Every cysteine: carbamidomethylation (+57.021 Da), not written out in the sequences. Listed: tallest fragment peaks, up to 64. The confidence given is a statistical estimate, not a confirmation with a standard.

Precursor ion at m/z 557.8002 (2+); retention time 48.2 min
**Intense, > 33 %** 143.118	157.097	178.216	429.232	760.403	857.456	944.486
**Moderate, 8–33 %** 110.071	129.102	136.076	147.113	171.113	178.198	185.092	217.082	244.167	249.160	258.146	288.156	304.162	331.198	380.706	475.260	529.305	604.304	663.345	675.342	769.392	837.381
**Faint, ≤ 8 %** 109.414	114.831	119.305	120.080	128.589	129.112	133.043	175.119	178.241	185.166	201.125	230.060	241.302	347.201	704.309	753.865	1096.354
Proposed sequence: AVSPPASNMLK [confident]
Modifications: none
Elemental formula: C48H83N13O15S
Theoretical neutral mass: 1113.5852 Da
Error: +0.6 ppm
Matched intensity: 54%
Bonds covered: 5 of 10
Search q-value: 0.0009
Neutral mass: 1113.586 Da
Order not fixed by the main ion series: A1-V2, A6-L10
Peaks accounted for: 129.102: y1-H2O, 143.118: a2, 147.113: y1, 157.097: SP-CO internal, 171.113: b2, 185.092: SP internal, 258.146: b3, 380.706: y7++, 429.232: y8++, 663.345: y6, 760.403: y7, 857.456: y8, 944.486: y9

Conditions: Material from Macaca mulatta was analysed. Sample conditions: material: depleted plasma; health: cortical injury of primary motor cortex; time: 14 days after injury (before second infusion). The protease here was trypsin. The fragmentation method was HCD, and the measurements were made on Orbitrap Fusion Lumos.